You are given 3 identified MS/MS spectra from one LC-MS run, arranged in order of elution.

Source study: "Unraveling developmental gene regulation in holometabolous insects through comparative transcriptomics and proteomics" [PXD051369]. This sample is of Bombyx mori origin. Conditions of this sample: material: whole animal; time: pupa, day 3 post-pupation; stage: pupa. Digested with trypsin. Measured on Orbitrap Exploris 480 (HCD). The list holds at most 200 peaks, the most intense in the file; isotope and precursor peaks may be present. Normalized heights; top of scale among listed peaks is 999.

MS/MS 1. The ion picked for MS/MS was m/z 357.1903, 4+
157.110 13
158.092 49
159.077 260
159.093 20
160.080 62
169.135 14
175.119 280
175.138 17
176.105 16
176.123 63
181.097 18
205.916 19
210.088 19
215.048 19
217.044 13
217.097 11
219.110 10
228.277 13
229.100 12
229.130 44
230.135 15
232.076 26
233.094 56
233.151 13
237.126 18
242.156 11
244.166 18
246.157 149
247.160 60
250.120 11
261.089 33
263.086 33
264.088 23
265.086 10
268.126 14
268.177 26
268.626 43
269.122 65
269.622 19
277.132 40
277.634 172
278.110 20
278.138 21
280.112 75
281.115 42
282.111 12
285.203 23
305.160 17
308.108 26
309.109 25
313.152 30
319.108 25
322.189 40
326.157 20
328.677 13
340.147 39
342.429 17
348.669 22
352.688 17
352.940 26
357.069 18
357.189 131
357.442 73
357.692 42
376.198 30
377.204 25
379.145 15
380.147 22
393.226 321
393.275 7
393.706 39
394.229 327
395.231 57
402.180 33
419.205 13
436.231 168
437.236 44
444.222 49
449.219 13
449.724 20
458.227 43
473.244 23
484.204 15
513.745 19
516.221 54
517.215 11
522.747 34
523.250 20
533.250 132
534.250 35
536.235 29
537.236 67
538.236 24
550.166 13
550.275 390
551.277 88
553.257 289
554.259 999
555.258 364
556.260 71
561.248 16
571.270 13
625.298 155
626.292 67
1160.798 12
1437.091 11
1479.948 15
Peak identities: 157.110 (y1-18); 158.092 (y1-17); 159.093 (Imm-W); 175.119 (y1); 176.123 (y1+i); 268.177 (b2-17); 285.203 (b2); 352.688 (p-18(4+)); 352.940 (p-18(4+)+i); 357.189 (p(4+)); 357.442 (p(4+)+i); 357.692 (p(4+)+2i); 393.706 (y6(2+)); 444.222 (y4); 449.219 (y7-18(2+)); 458.227 (y7(2+)); 513.745 (y8-18(2+)); 522.747 (y8(2+)); 523.250 (y8(2+)+i); 571.270 (y9(2+))
What it could be:
1) RKPEEWRPGDR, probability 90%

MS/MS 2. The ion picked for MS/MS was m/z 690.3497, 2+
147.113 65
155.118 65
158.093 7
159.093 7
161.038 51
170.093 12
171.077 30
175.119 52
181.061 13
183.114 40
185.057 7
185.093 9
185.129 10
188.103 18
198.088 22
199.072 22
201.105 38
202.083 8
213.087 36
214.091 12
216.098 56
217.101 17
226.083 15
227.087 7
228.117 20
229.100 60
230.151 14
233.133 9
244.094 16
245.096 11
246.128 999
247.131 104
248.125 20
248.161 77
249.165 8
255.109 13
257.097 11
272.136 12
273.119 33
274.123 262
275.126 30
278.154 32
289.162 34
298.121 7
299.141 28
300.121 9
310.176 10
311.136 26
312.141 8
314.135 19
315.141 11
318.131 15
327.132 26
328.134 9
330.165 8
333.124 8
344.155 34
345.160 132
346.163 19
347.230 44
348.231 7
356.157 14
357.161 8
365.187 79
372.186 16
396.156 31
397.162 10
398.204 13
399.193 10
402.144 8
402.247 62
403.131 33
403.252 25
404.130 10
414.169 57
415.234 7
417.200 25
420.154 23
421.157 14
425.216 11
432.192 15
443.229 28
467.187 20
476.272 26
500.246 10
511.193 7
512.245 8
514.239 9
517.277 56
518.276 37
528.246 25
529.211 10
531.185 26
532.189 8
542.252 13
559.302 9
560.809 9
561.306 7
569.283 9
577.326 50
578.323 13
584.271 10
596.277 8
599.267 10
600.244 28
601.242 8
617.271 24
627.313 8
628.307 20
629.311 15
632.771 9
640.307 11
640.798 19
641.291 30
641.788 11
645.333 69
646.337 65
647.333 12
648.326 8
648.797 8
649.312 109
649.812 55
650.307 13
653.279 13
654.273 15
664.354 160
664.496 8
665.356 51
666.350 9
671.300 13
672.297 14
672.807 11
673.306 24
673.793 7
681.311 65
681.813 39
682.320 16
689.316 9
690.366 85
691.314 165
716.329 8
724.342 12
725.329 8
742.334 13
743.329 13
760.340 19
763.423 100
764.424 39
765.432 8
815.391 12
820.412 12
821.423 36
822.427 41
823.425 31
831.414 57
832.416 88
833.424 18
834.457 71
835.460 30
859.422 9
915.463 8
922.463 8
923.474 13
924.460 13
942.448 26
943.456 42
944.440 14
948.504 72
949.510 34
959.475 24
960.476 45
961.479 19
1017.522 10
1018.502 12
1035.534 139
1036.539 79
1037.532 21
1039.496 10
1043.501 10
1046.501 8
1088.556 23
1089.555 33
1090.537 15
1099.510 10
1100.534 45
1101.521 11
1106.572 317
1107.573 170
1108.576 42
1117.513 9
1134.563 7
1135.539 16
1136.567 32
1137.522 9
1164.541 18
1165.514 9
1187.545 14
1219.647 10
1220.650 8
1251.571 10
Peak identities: 147.113 (y1); 185.129 (internal IA); 202.083 (internal SN); 230.151 (y2-18); 246.128 (a2); 247.131 (a2+i); 248.161 (y2); 249.165 (y2+i); 274.123 (b2); 275.126 (b2+i); 300.121 (internal STE-18); 318.131 (internal STE); 330.165 (internal TEV); 344.155 (internal ASNA); 345.160 (b3); 346.163 (b3+i); 347.230 (y3); 348.231 (y3+i); 372.186 (internal SNAV); 417.200 (internal VSTE); 432.192 (b4); 476.272 (y4); 529.211 (b5-17); 577.326 (y5); 599.267 (b6-18); 600.244 (b6-17); 601.242 (b6-17+i); 617.271 (b6); 664.354 (y6); 665.356 (y6+i); 763.423 (y7); 764.424 (y7+i); 765.432 (y7+2i); 834.457 (y8); 835.460 (y8+i); 948.504 (y9); 949.510 (y9+i); 1017.522 (y10-18); 1018.502 (y10-17); 1035.534 (y10); 1036.539 (y10+i); 1088.556 (y11-18); 1089.555 (y11-17); 1106.572 (y11); 1107.573 (y11+i); 1108.576 (y11+2i); 1219.647 (y12); 1220.650 (y12+i)
What it could be:
1) C[+57.0215]IASNAVSTEVTK, probability 99%
Looks chimeric with: QSGM[+15.9949]QWQDLNR [z=2] - 175.119 (y1); 216.098 (b2); 273.119 (b3); 289.162 (y2); 402.247 (y3); 420.154 (b4); 517.277 (y4); 645.333 (y5); 831.414 (y6); 959.475 (y7)

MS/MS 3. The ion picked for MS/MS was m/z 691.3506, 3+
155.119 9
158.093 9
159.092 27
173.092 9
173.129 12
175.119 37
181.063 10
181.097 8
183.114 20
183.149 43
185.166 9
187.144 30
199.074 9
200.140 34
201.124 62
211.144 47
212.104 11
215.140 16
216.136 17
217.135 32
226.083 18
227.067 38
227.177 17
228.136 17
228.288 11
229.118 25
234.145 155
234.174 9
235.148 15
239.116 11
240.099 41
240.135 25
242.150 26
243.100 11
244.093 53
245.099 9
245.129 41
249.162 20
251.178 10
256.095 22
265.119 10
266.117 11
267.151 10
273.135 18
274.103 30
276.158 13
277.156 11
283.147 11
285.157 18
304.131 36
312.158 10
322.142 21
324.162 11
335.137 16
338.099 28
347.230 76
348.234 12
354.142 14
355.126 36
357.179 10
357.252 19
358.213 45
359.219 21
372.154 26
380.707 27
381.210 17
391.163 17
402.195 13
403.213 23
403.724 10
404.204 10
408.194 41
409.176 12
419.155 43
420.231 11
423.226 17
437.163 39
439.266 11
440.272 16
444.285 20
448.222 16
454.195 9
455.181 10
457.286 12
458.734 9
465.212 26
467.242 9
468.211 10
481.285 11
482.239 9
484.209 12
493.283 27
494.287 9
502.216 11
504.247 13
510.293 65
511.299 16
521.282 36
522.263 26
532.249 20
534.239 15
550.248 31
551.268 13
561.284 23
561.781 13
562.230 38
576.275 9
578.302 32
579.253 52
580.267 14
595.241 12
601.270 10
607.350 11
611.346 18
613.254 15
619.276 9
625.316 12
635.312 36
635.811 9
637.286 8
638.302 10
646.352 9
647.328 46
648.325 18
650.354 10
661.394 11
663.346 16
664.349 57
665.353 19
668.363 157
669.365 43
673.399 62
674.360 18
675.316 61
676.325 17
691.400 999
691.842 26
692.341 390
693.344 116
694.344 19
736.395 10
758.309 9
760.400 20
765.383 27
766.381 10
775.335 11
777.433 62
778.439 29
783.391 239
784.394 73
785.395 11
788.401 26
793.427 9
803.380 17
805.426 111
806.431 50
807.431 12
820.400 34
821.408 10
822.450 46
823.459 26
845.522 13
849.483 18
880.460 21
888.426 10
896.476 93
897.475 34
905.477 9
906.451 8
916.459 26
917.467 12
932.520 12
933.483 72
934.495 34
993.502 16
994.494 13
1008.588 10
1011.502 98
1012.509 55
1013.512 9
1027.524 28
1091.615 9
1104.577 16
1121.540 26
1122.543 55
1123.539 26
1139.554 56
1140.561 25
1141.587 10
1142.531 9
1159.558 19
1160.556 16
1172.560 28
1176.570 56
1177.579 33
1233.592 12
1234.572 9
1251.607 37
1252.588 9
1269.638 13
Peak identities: 173.129 (internal IS-28); 183.114 (internal IS-18); 183.149 (a2); 200.140 (internal NL-28); 201.124 (internal IS); 211.144 (b2); 216.136 (y2-18); 217.135 (internal PF-28); 228.136 (internal NL); 229.118 (internal DL); 234.145 (y2); 235.148 (y2+i); 242.150 (internal LQ); 244.093 (internal QD); 245.099 (internal QD+i); 245.129 (internal PF); 249.162 (internal YI-28); 256.095 (internal DGT-18); 265.119 (internal TY); 274.103 (internal DGT); 277.156 (internal YI); 285.157 (internal GNL); 304.131 (internal GTY-18); 322.142 (internal GTY); 335.137 (internal YGN); 347.230 (y3); 348.234 (y3+i); 357.179 (internal QDL); 358.213 (b3); 359.219 (b3+i); 372.154 (internal QQD); 408.194 (internal PFY); 448.222 (internal YGNL); 465.212 (internal PFYG); 493.283 (a4); 494.287 (a4+i); 510.293 (y4); 511.299 (y4+i); 521.282 (b4); 561.284 (y10-18(2+)); 561.781 (y10-18(2+)+i); 578.302 (b5); 579.253 (internal PFYGN); 611.346 (y5); 650.354 (y6-18); 668.363 (y6); 669.365 (y6+i); 675.316 (b6-17); 676.325 (b6-17+i); 692.341 (internal PFYGNL); 693.344 (internal PFYGNL+i); 694.344 (internal PFYGNL+2i); 765.383 (y7-18); 766.381 (y7-18+i); 777.433 (a7); 778.439 (a7+i); 783.391 (y7); 784.394 (y7+i); 785.395 (y7+2i); 788.401 (b7-17); 805.426 (b7); 806.431 (b7+i); 807.431 (b7+2i); 896.476 (y8); 897.475 (y8+i); 916.459 (b8-17); 917.467 (b8-17+i); 933.483 (b8); 934.495 (b8+i); 1011.502 (y9); 1012.509 (y9+i); 1013.512 (y9+2i); 1121.540 (y10-18); 1122.543 (y10-17); 1123.539 (y10-17+i); 1139.554 (y10); 1140.561 (y10+i); 1176.570 (b10); 1177.579 (b10+i)
What it could be:
1) IPFYGNLQQDLDGTYISK, probability 99%